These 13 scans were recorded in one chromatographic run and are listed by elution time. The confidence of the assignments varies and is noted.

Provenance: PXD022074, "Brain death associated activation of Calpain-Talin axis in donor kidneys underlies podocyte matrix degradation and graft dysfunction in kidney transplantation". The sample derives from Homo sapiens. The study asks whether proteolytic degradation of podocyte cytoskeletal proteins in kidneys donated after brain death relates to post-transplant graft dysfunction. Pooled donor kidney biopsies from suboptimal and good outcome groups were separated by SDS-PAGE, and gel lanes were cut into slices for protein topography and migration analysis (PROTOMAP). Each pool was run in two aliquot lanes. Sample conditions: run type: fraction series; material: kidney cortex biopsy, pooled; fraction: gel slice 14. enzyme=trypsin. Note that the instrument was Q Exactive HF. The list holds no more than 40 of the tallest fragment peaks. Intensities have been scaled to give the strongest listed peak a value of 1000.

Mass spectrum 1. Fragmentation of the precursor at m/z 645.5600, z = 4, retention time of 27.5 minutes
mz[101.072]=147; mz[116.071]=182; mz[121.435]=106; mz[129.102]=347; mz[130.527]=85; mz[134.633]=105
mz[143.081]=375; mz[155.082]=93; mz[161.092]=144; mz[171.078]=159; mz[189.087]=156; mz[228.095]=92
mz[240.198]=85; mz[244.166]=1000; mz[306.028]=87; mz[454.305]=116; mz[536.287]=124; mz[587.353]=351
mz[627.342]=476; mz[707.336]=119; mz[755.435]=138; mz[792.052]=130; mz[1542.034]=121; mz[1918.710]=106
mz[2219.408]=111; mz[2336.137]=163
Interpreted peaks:
y2+ +PK 244.166
y4+ +PL 454.305
y7+ +ATE 755.435
b2+ +ST 189.087
y1-H2O+ 129.102
b2-H2O+ 171.078
a2+ 161.092
immonium Q 101.072
Possible identities:
1. STQAATASSRNSC[+57.0215]AADDKATEPLPK via the M+2 peak, probability 35%
2. STQAATASSRN[+0.9840]SC[+57.0215]AADDKATEPLPK via the M+1 peak, probability 15%
The extra dalton could be deamidation or an isotope peak.

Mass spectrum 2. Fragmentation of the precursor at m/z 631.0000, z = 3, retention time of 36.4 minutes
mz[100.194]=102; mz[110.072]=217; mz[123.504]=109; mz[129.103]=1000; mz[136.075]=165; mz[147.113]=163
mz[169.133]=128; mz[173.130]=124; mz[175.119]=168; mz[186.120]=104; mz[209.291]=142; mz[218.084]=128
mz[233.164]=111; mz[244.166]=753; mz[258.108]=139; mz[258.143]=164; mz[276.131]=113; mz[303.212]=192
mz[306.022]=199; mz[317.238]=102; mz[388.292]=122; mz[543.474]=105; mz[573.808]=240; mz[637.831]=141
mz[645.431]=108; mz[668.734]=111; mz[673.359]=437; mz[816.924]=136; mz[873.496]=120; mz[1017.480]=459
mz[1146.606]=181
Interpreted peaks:
y1+ +R 175.119
y2+ +K 303.212
y10+ 1146.606
y10++ 573.808
y12++ +GA 637.831
y16++ 816.924
b3+ +SGL 258.143
b8+ 673.359
Possible identities:
1. SGLSSLAGAPSLKDSESKR via the M+1 peak, probability 90%
Modifications: none

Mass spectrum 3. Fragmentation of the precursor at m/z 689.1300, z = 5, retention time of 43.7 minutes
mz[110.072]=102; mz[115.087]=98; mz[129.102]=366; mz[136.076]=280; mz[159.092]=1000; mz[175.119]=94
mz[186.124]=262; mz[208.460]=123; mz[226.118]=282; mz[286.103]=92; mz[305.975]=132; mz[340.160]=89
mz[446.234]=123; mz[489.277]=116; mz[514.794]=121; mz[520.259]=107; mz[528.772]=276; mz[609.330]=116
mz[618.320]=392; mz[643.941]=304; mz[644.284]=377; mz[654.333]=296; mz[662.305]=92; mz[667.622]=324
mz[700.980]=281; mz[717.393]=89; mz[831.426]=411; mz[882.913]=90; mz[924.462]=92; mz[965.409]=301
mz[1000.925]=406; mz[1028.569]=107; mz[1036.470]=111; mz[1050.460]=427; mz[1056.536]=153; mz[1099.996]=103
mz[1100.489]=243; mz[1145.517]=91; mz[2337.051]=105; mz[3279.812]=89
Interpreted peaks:
y1+ +R 175.119
y4+ +QVS 489.277
y5+ +E 618.320
y6+ +V 717.393
y7+ +N 831.426
y9+ +PQ 1056.536
y9++ 528.772
b16++ 965.409
b16+++ 643.941
b17++ +A 1000.925
b17+++ 667.622
b18++ +V 1050.460
b19++ +V 1099.996
y9-NH3++ 520.259
internal PQ 226.118
internal PQN 340.160
immonium H 110.072
immonium W 159.092
b19++ iso1 1100.489
Possible identities:
1. EQHGRDESVHRC[+57.0215]EPPDAVVWPQNVEQVSR via the M+1 peak, probability 90%
Modifications: carbamidomethylation on C12

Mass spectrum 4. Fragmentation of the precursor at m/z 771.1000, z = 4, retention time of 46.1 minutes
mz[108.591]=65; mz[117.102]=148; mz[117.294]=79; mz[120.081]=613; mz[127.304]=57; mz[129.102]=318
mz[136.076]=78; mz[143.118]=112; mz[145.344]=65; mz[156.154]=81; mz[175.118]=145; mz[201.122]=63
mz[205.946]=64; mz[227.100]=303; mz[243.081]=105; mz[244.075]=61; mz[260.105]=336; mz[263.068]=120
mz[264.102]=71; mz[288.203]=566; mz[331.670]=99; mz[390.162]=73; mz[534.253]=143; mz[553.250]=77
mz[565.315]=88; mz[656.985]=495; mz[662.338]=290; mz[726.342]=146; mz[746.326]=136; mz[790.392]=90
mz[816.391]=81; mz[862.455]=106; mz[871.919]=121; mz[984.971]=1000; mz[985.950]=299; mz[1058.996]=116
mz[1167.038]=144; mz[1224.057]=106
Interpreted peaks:
y1+ +R 175.118
y4+ +ETE 534.253
y5+ +K 662.338
y7+ +SI 862.455
y12++ 726.342
y13++ +K 790.392
y14++ +Y 871.919
y16++ +PE 984.971
y16+++ 656.985
b2+ +VC[+57.0215] 260.105
internal SI 201.122
internal PE 227.100
internal M[+15.9949]D 263.068
internal PEY 390.162
immonium F 120.081
immonium Y 136.076
Possible identities:
1. VC[+57.0215]M[+15.9949]DLNDTFPEYKETTEESIKETER via the M+1 peak, probability 65%
2. VC[+57.0215]M[+15.9949]DLN[+0.9840]DTFPEYKETTEESIKETER, probability 25%
The extra dalton could be deamidation or an isotope peak.

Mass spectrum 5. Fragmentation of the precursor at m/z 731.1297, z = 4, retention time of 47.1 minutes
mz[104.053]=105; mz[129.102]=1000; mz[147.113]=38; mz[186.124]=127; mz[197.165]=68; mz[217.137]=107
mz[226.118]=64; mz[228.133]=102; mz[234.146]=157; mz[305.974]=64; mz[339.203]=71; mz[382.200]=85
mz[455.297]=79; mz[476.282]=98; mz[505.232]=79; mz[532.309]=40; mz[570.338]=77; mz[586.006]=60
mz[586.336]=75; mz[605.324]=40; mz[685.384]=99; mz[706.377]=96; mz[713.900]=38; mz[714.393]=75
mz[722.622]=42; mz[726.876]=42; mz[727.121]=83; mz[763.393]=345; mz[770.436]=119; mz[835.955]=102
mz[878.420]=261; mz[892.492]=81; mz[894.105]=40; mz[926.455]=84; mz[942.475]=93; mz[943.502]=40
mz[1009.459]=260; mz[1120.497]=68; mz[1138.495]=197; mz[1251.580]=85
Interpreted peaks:
y1+ +K 147.113
y11++ 706.377
y1-H2O+ 129.102
b8-H2O+ 943.502
immonium M 104.053
Possible identities:
1. DLIKLFAC[+57.0215]YNDGVINLLEKFFEMK via the M+1 peak, probability 30%
2. DLIKLFAC[+57.0215]YN[+0.9840]DGVINLLEKFFEMK, probability 5%
The extra dalton could be deamidation or an isotope peak.

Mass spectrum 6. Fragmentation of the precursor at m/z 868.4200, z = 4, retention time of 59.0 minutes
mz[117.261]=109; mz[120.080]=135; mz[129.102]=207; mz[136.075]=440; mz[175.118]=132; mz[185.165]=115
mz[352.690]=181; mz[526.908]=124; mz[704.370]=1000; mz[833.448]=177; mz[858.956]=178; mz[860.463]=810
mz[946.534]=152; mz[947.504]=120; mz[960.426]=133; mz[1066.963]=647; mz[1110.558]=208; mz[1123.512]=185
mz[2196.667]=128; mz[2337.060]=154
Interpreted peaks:
y1+ +R 175.118
y6+ 704.370
y6++ 352.690
y8+ +GV 860.463
y10+ +SY 1110.558
y16++ 858.956
b21++ 1066.963
b22++ +L 1123.512
a2+ 185.165
immonium F 120.080
immonium Y 136.075
Possible identities:
1. VLM[+15.9949]ASVGAAC[+57.0215]HSDHGDQPSPVLLSYGVPFDVAR via the M+2 peak, probability 60%

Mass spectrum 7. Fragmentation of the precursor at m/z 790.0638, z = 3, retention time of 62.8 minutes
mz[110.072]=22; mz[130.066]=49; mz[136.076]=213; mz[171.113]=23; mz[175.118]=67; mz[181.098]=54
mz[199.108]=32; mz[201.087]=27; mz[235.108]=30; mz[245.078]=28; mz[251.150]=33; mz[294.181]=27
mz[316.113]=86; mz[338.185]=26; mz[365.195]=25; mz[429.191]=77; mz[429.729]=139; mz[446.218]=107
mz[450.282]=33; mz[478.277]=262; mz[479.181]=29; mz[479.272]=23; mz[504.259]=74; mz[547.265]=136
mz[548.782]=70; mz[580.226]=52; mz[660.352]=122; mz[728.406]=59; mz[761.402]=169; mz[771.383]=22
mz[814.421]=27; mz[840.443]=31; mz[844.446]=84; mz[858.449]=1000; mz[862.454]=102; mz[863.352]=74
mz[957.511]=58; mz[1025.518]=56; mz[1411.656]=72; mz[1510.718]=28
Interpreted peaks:
y1+ +R 175.118
y3+ +PC[+71.0371] 446.218
y4+ +T 547.265
y5+ +L 660.352
y7+ +PT 858.449
y7++ 429.729
y8+ +V 957.511
b2+ +HL 251.150
b4+ +GG 365.195
b5+ +I 478.277
b7+ +PW 761.402
b8+ +T 862.454
b9+ +Y 1025.518
b10++ +A 548.782
b13+ +EDA 1411.656
b14+ +V 1510.718
y3-NH3+ 429.191
y7-H2O+ 840.443
b8-H2O+ 844.446
b9-H2O++ 504.259
a5+ 450.282
internal LG 171.113
internal PT-H2O 181.098
internal PT 199.108
internal AE 201.087
internal YA 235.108
internal ED 245.078
internal AED 316.113
immonium H 110.072
immonium Y 136.076
Possible identities:
1. HLGGIPWTYAEDAVPTLTPC[+71.0371]R, probability 75%

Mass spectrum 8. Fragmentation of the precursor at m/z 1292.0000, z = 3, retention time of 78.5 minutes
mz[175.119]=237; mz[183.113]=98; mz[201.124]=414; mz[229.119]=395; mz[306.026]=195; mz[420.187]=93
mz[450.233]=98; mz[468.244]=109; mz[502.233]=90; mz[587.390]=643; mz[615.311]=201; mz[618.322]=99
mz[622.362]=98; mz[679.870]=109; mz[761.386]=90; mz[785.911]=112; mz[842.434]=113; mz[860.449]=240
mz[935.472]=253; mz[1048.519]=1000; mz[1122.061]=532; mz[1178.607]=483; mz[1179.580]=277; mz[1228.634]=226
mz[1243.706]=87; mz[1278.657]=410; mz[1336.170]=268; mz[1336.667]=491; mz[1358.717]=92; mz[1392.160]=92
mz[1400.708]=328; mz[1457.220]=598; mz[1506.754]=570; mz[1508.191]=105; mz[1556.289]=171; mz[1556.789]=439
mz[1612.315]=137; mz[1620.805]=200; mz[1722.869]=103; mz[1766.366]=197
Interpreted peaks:
y1+ +R 175.119
y5+ 587.390
y11+ 1243.706
y11++ 622.362
y12+ +D 1358.717
y12++ 679.870
y14++ +PD 785.911
y18++ 935.472
y20++ +PE 1048.519
y21++ +F 1122.061
y22++ +L 1178.607
y24++ +TV 1278.657
y25++ +D 1336.170
y26++ +E 1400.708
y27++ +L 1457.220
y28++ +V 1506.754
y29++ +V 1556.289
b2+ +EV 229.119
b7+ 761.386
b8+ +V 860.449
y26-NH3++ 1392.160
b5-H2O+ 468.244
b6-H2O+ 615.311
b8-H2O+ 842.434
a2+ 201.124
internal SGFQ 420.187
y25++ iso1 1336.667
y29++ iso1 1556.789
Possible identities:
1. EVLSGFQVVLEDTVLFPEGGGQPDDRGTINDISVLR via the M+2 peak, probability 90%
Modifications: none

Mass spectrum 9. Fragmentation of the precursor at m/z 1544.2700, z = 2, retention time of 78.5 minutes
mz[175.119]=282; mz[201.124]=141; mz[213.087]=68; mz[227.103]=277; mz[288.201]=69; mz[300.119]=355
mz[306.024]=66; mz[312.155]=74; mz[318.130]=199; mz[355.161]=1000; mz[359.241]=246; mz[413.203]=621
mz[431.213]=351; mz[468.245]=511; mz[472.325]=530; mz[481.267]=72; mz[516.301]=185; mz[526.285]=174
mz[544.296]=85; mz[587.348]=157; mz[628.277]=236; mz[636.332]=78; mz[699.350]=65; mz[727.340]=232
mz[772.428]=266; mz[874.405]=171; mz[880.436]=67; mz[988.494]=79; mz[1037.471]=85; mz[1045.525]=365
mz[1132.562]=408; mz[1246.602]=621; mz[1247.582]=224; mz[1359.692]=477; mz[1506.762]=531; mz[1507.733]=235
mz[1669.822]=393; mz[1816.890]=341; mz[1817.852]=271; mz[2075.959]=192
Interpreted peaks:
y1+ +R 175.119
y2+ +L 288.201
y3+ +A 359.241
y4+ +L 472.325
y5+ +D 587.348
y7+ +AN 772.428
y9+ +SE 988.494
y10+ +G 1045.525
y11+ +S 1132.562
y12+ +N 1246.602
y13+ +L 1359.692
y14+ +F 1506.762
y15+ +Y 1669.822
y16+ +F 1816.890
y18+ +C[+57.0215]V 2075.959
b2+ +LS 201.124
b4+ +ET 431.213
b5+ +L 544.296
b3-H2O+ 312.155
b4-H2O+ 413.203
b5-H2O+ 526.285
b8-H2O+ 880.436
a5+ 516.301
internal PE 227.103
internal SET-H2O 300.119
internal SET 318.130
internal PEQ 355.161
internal LPEQ 468.245
internal PEQLC[+57.0215] 628.277
internal PEQLC[+57.0215]V 727.340
Possible identities:
1. LSETLPEQLC[+57.0215]VFYFLNSGSEANDLALR via the M+1 peak, probability 98%
Modifications: carbamidomethylation on C10

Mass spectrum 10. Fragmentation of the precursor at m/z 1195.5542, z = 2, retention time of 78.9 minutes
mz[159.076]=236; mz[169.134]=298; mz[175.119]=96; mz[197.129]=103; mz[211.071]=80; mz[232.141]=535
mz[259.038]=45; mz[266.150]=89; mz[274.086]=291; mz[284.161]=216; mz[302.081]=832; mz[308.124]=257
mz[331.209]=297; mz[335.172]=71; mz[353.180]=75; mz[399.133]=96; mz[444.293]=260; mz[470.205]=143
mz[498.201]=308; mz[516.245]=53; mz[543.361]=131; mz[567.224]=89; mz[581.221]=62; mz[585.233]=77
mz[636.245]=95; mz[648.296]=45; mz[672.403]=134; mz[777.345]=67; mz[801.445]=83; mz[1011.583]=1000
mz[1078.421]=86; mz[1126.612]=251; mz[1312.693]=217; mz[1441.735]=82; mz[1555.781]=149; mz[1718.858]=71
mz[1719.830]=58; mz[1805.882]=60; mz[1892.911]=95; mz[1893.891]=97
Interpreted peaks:
y1+ +R 175.119
y2+ +G 232.141
y3+ +V 331.209
y4+ +I 444.293
y5+ +V 543.361
y6+ +E 672.403
y7+ +E 801.445
y9+ +PL 1011.583
y10+ +D 1126.612
y11+ +W 1312.693
y12+ +E 1441.735
y13+ +N 1555.781
y15+ +SY 1805.882
y16+ +S 1892.911
b2+ +[+26.0157]-DC[+57.0215] 302.081
b3+ +P 399.133
b4+ +V 498.201
b5+ +S 585.233
b9+ 1078.421
b5-H2O+ 567.224
a2+ 274.086
a4+ 470.205
internal PV-CO 169.134
internal PV 197.129
internal PVS-H2O 266.150
internal PVS 284.161
internal PVSSYN 648.296
Possible identities:
1. [+26.0157]-DC[+57.0215]PVSSYNEWDPLEEVIVGR, probability 90%
Modifications: an acetaldehyde adduct on the N-terminus and carbamidomethylation on C2

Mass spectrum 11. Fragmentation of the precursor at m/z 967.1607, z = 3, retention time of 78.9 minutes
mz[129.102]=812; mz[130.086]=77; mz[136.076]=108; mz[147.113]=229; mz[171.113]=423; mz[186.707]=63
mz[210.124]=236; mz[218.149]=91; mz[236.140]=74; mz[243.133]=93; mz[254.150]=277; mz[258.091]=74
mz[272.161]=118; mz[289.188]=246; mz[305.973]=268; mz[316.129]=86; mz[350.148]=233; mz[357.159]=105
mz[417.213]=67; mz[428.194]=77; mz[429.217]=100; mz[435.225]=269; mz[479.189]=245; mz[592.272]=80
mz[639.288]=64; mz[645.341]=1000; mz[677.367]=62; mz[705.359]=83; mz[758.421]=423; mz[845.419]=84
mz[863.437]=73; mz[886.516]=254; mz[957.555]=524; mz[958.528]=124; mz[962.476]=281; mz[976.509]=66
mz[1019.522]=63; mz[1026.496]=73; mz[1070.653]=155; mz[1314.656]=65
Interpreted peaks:
y1+ +K 147.113
y2+ +A 218.149
y3+ +A 289.188
y6+ +PC[+57.0215]V 645.341
y7+ +L 758.421
y8+ +K 886.516
y9+ +A 957.555
y10+ +I 1070.653
y17++ 962.476
y22++ 1314.656
b2+ +[+42.0106]-TK 272.161
b3+ +Y 435.225
b6+ +WEL 863.437
b7+ +I 976.509
y1-H2O+ 129.102
y1-NH3+ 130.086
b2-H2O+ 254.150
b3-H2O+ 417.213
b6-H2O+ 845.419
internal VA 171.113
internal EL 243.133
internal PC[+57.0215] 258.091
internal WE 316.129
internal YW 350.148
internal PC[+57.0215]V 357.159
internal PC[+57.0215]VA 428.194
internal YWE 479.189
immonium Y 136.076
Possible identities:
1. [+42.0106]-TKYWELIYEDSMDLIAKLPC[+57.0215]VAAK, probability 85%
Modifications: acetylation on the N-terminus and carbamidomethylation on C20

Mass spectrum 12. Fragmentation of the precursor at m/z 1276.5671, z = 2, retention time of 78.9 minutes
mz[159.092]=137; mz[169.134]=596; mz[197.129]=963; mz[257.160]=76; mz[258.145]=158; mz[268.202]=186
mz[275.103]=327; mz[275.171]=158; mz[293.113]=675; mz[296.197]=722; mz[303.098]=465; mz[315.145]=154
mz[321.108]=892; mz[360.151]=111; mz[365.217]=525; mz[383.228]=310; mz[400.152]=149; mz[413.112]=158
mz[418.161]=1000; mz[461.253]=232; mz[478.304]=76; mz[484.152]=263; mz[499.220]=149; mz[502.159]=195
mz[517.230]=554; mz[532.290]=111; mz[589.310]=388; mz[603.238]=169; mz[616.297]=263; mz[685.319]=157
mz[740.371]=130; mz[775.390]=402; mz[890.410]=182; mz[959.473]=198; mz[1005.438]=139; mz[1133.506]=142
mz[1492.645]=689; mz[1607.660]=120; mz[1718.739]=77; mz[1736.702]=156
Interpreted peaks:
y2+ +QK 275.171
y3+ +W 461.253
y4+ +A 532.290
y5+ +G 589.310
y6+ +W 775.390
y7+ +D 890.410
y8+ +D 1005.438
y9+ +Q 1133.506
y12+ +PFD 1492.645
y13+ +D 1607.660
y14+ +E 1736.702
b2+ +[+42.0106]-DY 321.108
b3+ +P 418.161
b4+ +V 517.230
b5+ +V 616.297
y2-H2O+ 257.160
y2-NH3+ 258.145
y14-H2O+ 1718.739
b2-H2O+ 303.098
b3-H2O+ 400.152
b4-H2O+ 499.220
b6-H2O+ 685.319
a2+ 293.113
internal PV-CO 169.134
internal PV 197.129
internal PVV 296.197
internal WQ 315.145
internal PVVS 383.228
internal PFDQD 603.238
immonium W 159.092
Possible identities:
1. [+42.0106]-DYPVVSIEDPFDQDDWGAWQK, probability 85%
Modifications: acetylation on the N-terminus

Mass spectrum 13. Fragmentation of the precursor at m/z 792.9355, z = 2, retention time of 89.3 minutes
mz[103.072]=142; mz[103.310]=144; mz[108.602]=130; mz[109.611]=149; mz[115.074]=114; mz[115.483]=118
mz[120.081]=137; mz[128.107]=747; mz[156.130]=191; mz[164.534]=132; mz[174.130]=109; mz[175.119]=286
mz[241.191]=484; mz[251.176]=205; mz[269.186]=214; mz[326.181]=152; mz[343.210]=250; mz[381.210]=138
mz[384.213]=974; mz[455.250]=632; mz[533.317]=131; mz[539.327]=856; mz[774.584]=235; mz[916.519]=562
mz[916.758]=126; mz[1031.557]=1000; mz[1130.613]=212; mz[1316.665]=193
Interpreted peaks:
y1+ +R 175.119
y3+ +PA 343.210
y5+ +PV 539.327
y8+ +TYI 916.519
y9+ +D 1031.557
y10+ +V 1130.613
y12+ +DA 1316.665
b2+ +[+42.0106]-LL 269.186
b3+ +D 384.213
b4+ +A 455.250
y3-NH3+ 326.181
b2-H2O+ 251.176
a1+ 128.107
a2+ 241.191
Possible identities:
1. [+42.0106]-LLDAVDTYIPVPAR, probability 85%
Modifications: acetylation on the N-terminus